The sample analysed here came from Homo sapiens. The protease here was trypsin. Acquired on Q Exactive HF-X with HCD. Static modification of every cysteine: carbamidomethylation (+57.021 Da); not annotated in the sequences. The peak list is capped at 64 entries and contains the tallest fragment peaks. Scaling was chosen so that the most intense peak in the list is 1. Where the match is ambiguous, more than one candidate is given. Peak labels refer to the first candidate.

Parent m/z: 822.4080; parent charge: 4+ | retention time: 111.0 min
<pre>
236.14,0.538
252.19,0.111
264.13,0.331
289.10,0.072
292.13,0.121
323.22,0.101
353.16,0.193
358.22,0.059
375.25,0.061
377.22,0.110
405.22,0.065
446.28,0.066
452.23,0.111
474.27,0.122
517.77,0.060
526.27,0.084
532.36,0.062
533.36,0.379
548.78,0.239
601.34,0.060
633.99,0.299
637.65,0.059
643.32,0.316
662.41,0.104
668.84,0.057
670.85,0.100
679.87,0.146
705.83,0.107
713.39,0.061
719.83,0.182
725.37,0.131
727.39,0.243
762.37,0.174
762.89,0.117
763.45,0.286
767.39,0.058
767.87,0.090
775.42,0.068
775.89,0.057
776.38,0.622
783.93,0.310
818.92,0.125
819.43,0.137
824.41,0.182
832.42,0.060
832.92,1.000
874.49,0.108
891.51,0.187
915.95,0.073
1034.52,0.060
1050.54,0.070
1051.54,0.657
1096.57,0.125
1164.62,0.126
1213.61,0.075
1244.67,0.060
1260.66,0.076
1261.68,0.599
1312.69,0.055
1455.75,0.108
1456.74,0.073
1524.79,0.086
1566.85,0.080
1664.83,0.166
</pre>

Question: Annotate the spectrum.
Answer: {"252.19": "y2 +TK[Label:2H(4)]", "323.22": "y3 +A", "533.36": "y5 +PL", "662.41": "y6 +E", "763.45": "y7 +T", "891.51": "y8 +Q", "1051.54": "y9 +C", "526.27": "y9(2+)", "1164.62": "y10 +I", "1261.68": "y11 +P", "679.87": "y12(2+) +P", "353.16": "b3 +TNH", "452.23": "b4 +V", "719.83": "b12(2+)", "776.38": "b13(2+) +L", "1664.83": "b14 +I", "832.92": "b14(2+)", "874.49": "y8-NH3", "1034.52": "y9-NH3", "1096.57": "b10-H3PO4", "548.78": "b10-H3PO4(2+)", "670.85": "b12-H3PO4(2+)", "727.39": "b13-H3PO4(2+)", "767.87": "b13-NH3(2+)", "1566.85": "b14-H3PO4", "783.93": "b14-H3PO4(2+)", "824.41": "b14-NH3(2+)", "915.95": "b16-H3PO4(2+)", "289.10": "int(CQ)"}

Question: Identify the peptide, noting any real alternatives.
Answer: TNHVEGNR[Label:13C(6)]LS[Phospho]PFLIPS[Phospho]PPICQTEPLATK[Label:2H(4)]
Assignment confidence: 0.99

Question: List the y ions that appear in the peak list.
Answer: y2, y3, y5, y6, y7, y8, y9, y10, y11 and y12.

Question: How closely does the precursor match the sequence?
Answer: Calculated m/z 822.4049 implies an error of +3.8 ppm.

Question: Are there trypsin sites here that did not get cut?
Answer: No missed cleavages.

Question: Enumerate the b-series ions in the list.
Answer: b3, b4, b12, b13 and b14.